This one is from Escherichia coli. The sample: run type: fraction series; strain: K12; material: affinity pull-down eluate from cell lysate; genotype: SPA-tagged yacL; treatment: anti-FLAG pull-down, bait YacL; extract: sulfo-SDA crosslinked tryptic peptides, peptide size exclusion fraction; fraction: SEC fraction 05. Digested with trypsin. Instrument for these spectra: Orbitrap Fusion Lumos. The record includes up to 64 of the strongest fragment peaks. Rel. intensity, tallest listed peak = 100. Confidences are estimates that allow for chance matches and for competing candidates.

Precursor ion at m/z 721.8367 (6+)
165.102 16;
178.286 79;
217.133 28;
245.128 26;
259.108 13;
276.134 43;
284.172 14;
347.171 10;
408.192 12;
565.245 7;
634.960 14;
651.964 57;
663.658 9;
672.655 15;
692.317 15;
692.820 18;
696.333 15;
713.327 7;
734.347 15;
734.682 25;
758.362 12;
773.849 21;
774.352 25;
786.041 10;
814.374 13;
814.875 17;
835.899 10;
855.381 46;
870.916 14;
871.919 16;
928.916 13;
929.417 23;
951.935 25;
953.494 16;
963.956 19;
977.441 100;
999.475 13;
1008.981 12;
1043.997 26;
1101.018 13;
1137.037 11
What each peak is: 284.172 -> y2+ +HK, 953.494 -> y7+, 692.317 -> y11++, 773.849 -> y12++ +Y, 855.381 -> y13++ +Y, 928.916 -> y14++ +F, 977.441 -> y15++ +P, 651.964 -> y15+++, 276.134 -> b2+ +FQ, 347.171 -> b3+ +A, 565.245 -> b5+ +AM(ox), 951.935 -> b17++, 634.960 -> b17+++, 672.655 -> b18+++ +I, 1043.997 -> b19++ +A, 696.333 -> b19+++, 1101.018 -> b20++ +N, 734.347 -> b20+++, 259.108 -> b2-NH3+, 999.475 -> b18-H2O++, 217.133 -> int(PF-CO), 245.128 -> int(PF), 408.192 -> int(PFY), 692.820 -> y11++ isotope, 734.682 -> b20+++ isotope, 774.352 -> y12++ isotope, 929.417 -> y14++ isotope
Candidates, best first:
- FQAAM(ox)LAADDDRHITTEIANATPFYYAEDDHQQYLHK (0.90)
Mods: oxidation on M5; Chemical formula: C191H277N51O63S; Precursor error: +0.1 ppm; Bond coverage: 14 of 36; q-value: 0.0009; From protein: Peptide methionine sulfoxide reductase MsrA (msrA, Q8XCG3); Location: 157-193; Precursor neutral mass: 4324.977 Da